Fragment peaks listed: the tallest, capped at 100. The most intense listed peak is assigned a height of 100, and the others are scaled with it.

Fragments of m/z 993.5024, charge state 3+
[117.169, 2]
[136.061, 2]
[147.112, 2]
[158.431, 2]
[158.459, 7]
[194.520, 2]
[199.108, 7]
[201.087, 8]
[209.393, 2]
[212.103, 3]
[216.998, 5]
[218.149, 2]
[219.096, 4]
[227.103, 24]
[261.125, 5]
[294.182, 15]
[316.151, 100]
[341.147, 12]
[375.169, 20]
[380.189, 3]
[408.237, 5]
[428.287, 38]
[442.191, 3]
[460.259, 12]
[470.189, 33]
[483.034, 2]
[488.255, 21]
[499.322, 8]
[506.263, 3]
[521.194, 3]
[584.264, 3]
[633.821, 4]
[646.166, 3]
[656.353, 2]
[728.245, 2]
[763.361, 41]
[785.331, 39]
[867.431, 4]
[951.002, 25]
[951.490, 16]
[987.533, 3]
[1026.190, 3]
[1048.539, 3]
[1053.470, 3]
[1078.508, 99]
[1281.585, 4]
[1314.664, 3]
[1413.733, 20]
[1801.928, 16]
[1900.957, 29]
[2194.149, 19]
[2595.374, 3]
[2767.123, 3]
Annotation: 316.151 [y3]; 1078.508 [y10]; 785.331 [y7]; 470.189 [internal PDQE]; 951.002 [b18(2+)]; 227.103 [internal PE]; 488.255 [b4]; 375.169 [b3]; 2194.149 [b21]; 1801.928 [b17]; 294.182 [internal VPP]; 460.259 [a4]; 341.147 [internal NPE]; 201.087 [y2-18]; 199.108 [internal PE-28]; 261.125 [b2]; 219.096 [y2]; 867.431 [b8]; 506.263 [internal PPVPD]; 212.103 [internal PN]; 656.353 [b6]
Putative peptide: LM[Oxidation]NLPAPNPEAPREGVVVPPVPDQEPEA (90%)
Molecular formula: C131H208N34O43S | Theoretical neutral mass: 2977.4855 Da | Mass error: -0.1 ppm | Matched intensity: 67% | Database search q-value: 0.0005 | Protein: Acetyl-coenzyme A carboxylase carboxyl transferase subunit beta (accD, P0A9Q6) | Residues: 277-304 | Order not shown by the fragments: L1-M2, P5-A6, P7-N8, P9-V17, P19-V21, P22-E25, E27-A28

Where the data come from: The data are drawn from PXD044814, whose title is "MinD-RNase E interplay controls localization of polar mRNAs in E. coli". Species sampled: Escherichia coli. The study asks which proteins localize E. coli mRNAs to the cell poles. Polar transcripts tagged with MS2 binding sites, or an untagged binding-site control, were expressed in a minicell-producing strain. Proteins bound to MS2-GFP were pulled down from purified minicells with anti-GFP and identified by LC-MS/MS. Conditions of this sample: strain: chi1488 (minicell-producing); material: minicells (cell poles); extract: anti-GFP pull-down of MS2-GFP-bound RNA, on-bead tryptic digest. Enzyme: trypsin. The peptides were measured on Q Exactive Plus. Fragment m/z values are singly charged equivalents where a charge could be assigned, and as recorded otherwise.